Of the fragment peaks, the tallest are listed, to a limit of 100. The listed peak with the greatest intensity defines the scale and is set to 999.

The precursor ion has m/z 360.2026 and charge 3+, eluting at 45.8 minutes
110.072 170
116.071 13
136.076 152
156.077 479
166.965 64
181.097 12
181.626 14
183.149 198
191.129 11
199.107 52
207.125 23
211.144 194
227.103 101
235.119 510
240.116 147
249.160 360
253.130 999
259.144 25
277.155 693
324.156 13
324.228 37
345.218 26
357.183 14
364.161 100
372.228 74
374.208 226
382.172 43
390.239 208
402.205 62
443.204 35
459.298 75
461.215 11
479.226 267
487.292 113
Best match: IYIPLPEPH (confidence 0.99)
PTMs: none; Calculated monoisotopic mass: 1077.5859 Da; Explained intensity: 95%; Cleavages seen: 7 of 8; Protein match: Vacuolar protein sorting-associated protein 4B (VPS4B, O75351); Protein positions: 296-304
Identified fragments:
y1: 156.077
y2: 253.130
y3: 382.172
y4: 479.226
y4 2+: 240.116
b2: 277.155
b3: 390.239
b4: 487.292
y2-H2O: 235.119
y3-H2O: 364.161
y4-H2O: 461.215
b2-H2O: 259.144
b3-H2O: 372.228
a2: 249.160
a4: 459.298
int IP-CO: 183.149
int PE-CO: 199.107
int IP: 211.144
int PE: 227.103
int PEP: 324.156
int IPL: 324.228
int YIP: 374.208
Imm-H: 110.072
Imm-Y: 136.076

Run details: Species sampled: Homo sapiens. Fragmentation: HCD.